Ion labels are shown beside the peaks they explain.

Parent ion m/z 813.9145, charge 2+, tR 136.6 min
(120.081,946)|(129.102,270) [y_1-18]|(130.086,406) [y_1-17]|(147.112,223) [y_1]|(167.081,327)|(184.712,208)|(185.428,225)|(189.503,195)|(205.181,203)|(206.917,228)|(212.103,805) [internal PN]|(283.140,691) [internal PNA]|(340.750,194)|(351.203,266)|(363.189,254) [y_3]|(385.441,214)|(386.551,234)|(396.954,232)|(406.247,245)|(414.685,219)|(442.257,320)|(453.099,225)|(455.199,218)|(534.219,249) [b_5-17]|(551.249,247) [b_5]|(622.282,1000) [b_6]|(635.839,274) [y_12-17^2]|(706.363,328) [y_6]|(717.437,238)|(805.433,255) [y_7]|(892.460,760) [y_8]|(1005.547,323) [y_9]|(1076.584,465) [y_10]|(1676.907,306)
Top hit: (-17.03)-QDLPNALSVTELTDK
Probability correct: 98%
Molecular formula: C70H115N17O27; Calculated mass: 1625.8148 Da; Precursor error: -0.2 ppm; Matched intensity: 56%; Source protein: ADP-ribosylation factor (ARF5, A0A671YAY5); Residues: 128-142

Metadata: Species sampled: Sparus aurata. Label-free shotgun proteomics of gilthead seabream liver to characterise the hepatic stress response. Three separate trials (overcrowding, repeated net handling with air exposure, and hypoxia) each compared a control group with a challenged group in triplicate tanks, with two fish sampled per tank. Conditions of this sample: material: liver; trial: net handling; time: 45 days. enzyme=trypsin. The instrument used was Q Exactive.